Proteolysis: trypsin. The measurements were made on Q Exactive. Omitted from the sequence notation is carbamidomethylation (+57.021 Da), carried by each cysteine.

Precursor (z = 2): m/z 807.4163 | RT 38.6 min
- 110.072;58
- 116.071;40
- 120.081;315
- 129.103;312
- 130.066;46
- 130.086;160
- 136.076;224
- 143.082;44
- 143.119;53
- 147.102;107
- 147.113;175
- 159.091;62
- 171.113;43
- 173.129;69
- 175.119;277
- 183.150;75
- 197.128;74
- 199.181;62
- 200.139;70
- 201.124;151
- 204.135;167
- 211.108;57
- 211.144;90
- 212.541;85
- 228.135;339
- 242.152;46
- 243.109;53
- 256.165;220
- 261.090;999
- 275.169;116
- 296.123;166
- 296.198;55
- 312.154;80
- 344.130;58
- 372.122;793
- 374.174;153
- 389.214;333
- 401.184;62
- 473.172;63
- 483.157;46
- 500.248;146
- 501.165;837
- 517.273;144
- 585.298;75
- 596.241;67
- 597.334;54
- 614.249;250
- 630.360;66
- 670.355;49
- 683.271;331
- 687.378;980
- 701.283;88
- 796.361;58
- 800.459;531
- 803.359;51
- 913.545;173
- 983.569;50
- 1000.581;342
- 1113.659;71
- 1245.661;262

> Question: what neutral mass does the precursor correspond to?
M = (m/z − 1.00728) × 2 = 1612.818 Da.

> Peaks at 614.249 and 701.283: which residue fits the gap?
Gap: 87.034 | Match: serine (S) | Residue mass: 87.032

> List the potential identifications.
1) (pyro)-QEMELSLIGLQNAGK - 99%

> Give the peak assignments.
[(129.103, "y1-H2O+"), (130.086, "y1-NH3+"), (143.119, "int(IG-CO)"), (147.113, "y1+"), (171.113, "int(IG)"), (173.129, "int(LS-CO)"), (201.124, "int(LS)"), (204.135, "y2+"), (242.152, "int(LQ)"), (243.109, "int(QN)"), (261.090, "int(EM)"), (275.169, "y3+"), (344.130, "a3+"), (372.122, "b3+"), (374.174, "int(MEL)"), (389.214, "y4+"), (473.172, "a4+"), (483.157, "b4-H2O+"), (500.248, "y5-NH3+"), (501.165, "b4+"), (517.273, "y5+"), (596.241, "b5-H2O+"), (614.249, "b5+"), (630.360, "y6+"), (670.355, "y7-NH3+"), (683.271, "b6-H2O+"), (687.378, "y7+"), (701.283, "b6+"), (796.361, "b7-H2O+"), (800.459, "y8+"), (913.545, "y9+"), (1000.581, "y10+"), (1113.659, "y11+")]

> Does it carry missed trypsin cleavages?
No.